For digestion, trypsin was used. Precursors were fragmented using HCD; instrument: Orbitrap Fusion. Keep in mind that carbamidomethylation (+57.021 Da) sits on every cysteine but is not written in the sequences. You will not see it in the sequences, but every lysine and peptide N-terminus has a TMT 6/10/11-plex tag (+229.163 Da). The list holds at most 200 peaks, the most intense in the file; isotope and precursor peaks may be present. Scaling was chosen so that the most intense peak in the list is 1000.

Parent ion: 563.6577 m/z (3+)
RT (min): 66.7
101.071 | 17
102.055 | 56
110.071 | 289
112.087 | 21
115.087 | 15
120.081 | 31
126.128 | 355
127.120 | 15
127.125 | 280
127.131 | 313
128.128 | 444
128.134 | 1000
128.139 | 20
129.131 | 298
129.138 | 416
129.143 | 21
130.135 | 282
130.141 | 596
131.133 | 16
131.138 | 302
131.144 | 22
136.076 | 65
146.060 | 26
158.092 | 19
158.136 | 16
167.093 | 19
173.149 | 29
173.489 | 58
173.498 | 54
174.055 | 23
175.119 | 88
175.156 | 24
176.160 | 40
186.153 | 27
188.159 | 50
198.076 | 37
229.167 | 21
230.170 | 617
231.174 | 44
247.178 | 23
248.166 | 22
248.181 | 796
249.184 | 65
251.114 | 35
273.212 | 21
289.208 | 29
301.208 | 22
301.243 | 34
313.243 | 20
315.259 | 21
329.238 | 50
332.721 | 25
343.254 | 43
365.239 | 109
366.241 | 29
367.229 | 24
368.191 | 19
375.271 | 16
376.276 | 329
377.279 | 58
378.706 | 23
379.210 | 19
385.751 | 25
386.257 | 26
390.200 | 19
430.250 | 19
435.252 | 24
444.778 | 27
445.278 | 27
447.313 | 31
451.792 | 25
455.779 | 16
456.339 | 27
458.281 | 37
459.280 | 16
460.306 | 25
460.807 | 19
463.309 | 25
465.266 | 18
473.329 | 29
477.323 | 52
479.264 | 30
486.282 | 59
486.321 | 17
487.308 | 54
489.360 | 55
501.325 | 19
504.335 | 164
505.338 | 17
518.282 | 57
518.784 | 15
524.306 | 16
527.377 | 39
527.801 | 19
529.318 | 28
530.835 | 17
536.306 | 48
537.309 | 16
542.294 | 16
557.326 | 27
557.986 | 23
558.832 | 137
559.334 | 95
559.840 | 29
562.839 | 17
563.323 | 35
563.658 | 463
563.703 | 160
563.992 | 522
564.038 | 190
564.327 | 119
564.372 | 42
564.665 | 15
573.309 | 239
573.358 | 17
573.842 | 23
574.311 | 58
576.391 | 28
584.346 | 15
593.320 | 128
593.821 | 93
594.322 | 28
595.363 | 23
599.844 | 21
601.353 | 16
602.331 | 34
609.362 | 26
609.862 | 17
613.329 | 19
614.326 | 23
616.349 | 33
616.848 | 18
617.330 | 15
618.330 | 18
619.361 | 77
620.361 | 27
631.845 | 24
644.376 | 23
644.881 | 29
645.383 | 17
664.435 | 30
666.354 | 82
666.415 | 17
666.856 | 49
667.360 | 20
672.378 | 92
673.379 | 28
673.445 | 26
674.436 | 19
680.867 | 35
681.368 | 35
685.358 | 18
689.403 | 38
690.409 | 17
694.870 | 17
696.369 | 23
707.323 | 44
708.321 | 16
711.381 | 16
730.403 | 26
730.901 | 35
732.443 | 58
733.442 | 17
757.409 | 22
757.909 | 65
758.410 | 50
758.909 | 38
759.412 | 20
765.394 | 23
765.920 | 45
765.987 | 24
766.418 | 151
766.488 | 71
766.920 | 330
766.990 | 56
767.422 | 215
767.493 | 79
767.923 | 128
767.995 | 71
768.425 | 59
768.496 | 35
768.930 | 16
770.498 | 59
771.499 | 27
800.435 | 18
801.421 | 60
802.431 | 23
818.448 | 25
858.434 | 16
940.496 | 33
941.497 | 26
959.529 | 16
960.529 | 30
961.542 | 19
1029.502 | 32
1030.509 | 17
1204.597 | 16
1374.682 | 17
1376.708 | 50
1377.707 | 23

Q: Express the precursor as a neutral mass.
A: Result 1687.951 Da; calc: (m/z − 1.00728) × 3.

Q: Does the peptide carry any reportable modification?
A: None to report.

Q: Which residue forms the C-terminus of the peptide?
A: K (lysine).

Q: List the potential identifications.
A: VEDVERLDQK
Confidence: 99%

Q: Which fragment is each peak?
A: 101.071 is imm Q; 102.055 is imm E; 112.087 is imm R-NH3; 126.128 is tag reporter; 127.120 is tag reporter; 127.125 is tag reporter; 127.131 is tag reporter; 128.128 is tag reporter; 128.134 is tag reporter; 128.139 is tag reporter; 129.131 is tag reporter; 129.138 is tag reporter; 129.143 is tag reporter; 130.135 is tag reporter; 130.141 is tag reporter; 131.133 is tag reporter; 131.138 is tag reporter; 131.144 is tag reporter; 230.170 is tag ion; 231.174 is tag ion isotope; 301.243 is a1; 329.238 is b1; 376.276 is y1; 377.279 is y1 isotope; 444.778 is y5++; 445.278 is y5++ isotope; 458.281 is b2; 459.280 is b2 isotope; 479.264 is b6++; 486.321 is y2-H2O; 487.308 is y2-NH3; 504.335 is y2; 505.338 is y2 isotope; 557.986 is p-NH3+++; 558.832 is y7++; 559.334 is y7++ isotope; 559.840 is y7++ 2nd isotope; 563.658 is p+++; 563.992 is p+++ isotope; 564.327 is p+++ 2nd isotope; 564.665 is p+++ 3rd isotope; 573.309 is b3; 574.311 is b3 isotope; 593.320 is b8++; 593.821 is b8++ isotope; 594.322 is b8++ 2nd isotope; 601.353 is y3-H2O; 602.331 is y3-NH3; 616.349 is y8++; 616.848 is y8++ isotope; 619.361 is y3; 620.361 is y3 isotope; 672.378 is b4; 673.379 is b4 isotope; 680.867 is y9++; 681.368 is y9++ isotope; 732.443 is y4; 733.442 is y4 isotope; 801.421 is b5; 802.431 is b5 isotope; 940.496 is b6-NH3; 941.497 is b6-NH3 isotope
Probably mixed in: LLAHVRPPVTK, 3+, precursor 563.70. Ions: 456.339 is b2; 477.323 is y2; 527.377 is b3; 576.391 is y3; 664.435 is b4; 673.445 is y4; 770.498 is y5